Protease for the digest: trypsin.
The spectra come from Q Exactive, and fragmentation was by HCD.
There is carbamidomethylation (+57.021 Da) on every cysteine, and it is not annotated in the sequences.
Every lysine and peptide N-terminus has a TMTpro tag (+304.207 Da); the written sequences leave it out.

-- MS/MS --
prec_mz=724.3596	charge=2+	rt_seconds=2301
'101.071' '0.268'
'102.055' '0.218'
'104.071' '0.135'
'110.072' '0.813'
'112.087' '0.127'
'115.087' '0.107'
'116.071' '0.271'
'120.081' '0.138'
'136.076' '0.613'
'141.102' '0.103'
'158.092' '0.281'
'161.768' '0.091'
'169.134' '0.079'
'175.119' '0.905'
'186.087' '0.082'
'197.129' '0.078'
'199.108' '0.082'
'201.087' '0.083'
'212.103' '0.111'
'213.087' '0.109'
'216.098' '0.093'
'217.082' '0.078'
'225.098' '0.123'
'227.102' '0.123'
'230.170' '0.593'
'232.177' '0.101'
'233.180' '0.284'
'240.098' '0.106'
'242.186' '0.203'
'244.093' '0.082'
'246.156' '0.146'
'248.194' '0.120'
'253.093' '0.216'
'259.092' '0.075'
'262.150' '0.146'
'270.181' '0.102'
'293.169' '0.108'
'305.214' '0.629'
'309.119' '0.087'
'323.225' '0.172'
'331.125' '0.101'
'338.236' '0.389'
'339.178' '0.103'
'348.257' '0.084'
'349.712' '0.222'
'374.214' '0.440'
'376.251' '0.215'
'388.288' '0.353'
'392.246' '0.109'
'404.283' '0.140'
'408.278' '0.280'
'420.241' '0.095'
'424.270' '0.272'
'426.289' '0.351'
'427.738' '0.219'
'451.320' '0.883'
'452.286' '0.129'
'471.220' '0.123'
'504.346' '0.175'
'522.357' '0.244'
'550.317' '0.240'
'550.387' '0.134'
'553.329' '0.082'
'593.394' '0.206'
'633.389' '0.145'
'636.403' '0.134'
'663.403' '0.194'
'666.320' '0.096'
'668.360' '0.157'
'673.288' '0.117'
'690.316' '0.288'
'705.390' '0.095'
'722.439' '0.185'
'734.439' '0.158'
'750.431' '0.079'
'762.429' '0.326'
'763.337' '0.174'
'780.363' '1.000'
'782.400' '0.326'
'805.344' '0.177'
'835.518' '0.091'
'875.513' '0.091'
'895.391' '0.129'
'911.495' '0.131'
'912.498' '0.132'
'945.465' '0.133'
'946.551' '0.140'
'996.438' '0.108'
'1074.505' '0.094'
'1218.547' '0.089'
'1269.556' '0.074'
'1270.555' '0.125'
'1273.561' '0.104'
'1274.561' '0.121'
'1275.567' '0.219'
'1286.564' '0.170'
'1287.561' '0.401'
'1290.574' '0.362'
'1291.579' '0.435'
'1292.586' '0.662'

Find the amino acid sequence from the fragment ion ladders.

Charge 2+ and m/z 724.3596 put the neutral mass of the precursor at 1446.705 Da.

With water plus a proton (19.018) as the starting point, the y ladder from the C-terminus reads:
y1 175.119: +156.101 = R
y2 246.156: +71.037 = A
y3 374.214: +128.058 = Q
y5 666.320: +292.106 = a mass that would fit E + Y
y6 780.363: +114.043 = N
y7 895.391: +115.028 = D
y8 996.438: +101.047 = T
Subtracting the last y ion from MH+: 451.27 = F with the terminal +304.21

Here is the b series, read from the N-terminus and starting from a proton (1.007):
b1 452.286: +451.279 = F with the terminal +304.21
b2 553.329: +101.043 = T
b3 668.360: +115.031 = D
b4 782.400: +114.040 = N
b5 945.465: +163.065 = Y
b6 1074.505: +129.040 = E
MH+ - H2O - last b ion: 355.20 = a stretch of undetermined residues

The peptide matched here is FTDNYEQAR; its mass is calculated as 1446.706 Da.

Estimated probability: 99%
Ions assigned:
* 780.363 = y6
* 175.119 = y1
* 305.214 = whole tag
* 136.076 = imm(Y)
* 374.214 = y3
* 782.400 = b4
* 158.092 = y1-NH3
* 101.071 = imm(Q)
* 102.055 = imm(E)
* 763.337 = y6-NH3
* 668.360 = b3
* 246.156 = y2
* 120.081 = imm(F)
* 945.465 = b5
* 895.391 = y7
* 452.286 = b1
* 112.087 = imm(R-NH3)
* 996.438 = y8
* 331.125 = int. TDN
* 666.320 = y5
* 1074.505 = b6
* 553.329 = b2